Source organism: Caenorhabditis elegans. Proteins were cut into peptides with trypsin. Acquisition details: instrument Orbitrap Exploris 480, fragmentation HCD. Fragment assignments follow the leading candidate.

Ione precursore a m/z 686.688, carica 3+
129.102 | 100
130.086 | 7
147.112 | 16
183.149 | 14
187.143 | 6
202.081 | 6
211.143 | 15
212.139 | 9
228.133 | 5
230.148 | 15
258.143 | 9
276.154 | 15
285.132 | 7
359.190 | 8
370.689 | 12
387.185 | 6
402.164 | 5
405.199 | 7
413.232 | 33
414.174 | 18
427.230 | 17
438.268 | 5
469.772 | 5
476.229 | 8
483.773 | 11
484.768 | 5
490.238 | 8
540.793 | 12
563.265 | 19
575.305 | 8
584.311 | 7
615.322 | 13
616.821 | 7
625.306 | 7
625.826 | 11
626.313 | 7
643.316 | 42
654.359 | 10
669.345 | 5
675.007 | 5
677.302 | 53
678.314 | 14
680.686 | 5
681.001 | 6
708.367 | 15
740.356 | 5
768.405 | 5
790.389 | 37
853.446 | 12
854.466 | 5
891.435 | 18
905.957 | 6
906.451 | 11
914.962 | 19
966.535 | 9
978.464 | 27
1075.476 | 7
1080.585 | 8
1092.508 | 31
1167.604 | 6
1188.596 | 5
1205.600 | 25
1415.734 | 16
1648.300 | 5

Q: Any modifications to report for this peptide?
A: Nope.

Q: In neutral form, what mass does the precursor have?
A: M = (m/z − 1.00728) × 3 = 2057.042 Da.

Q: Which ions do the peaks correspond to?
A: y1-H2O = 129.102, y1-NH3 = 130.086, y1 = 147.112, int(PL-CO) = 183.149, int(NS) = 202.081, int(PL) = 211.143, b2-H2O = 212.139, int(LN) = 228.133, b2 = 230.148, y2-H2O = 258.143, y2 = 276.154, int(FH) = 285.132, b3 = 359.190, b6 2+ = 370.689, y3-H2O = 387.185, y3 = 405.199, int(EFH) = 414.174, b7 2+ = 427.230, int(PLLN) = 438.268, y4 = 476.229, b8 2+ = 483.773, b9 2+ = 540.793, y5 = 563.265, b10-H2O 2+ = 575.305, b10 2+ = 584.311, a5 = 615.322, b5-H2O = 625.306, b11-H2O 2+ = 625.826, b11-NH3 2+ = 626.313, b5 = 643.316, y6 = 677.302, precursor-H2O 3+ = 680.686, precursor-NH3 3+ = 681.001, y13 2+ = 708.367, b6 = 740.356, y7 = 790.389, b7 = 853.446, y8 = 891.435, y16-H2O 2+ = 905.957, y16-NH3 2+ = 906.451, y16 2+ = 914.962, b8 = 966.535, y9 = 978.464, y10-NH3 = 1075.476, b9 = 1080.585, y10 = 1092.508, b10 = 1167.604, y11 = 1205.600, y13 = 1415.734

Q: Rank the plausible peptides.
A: {"TKEFHPLLNSTLNSAEEK": 0.99}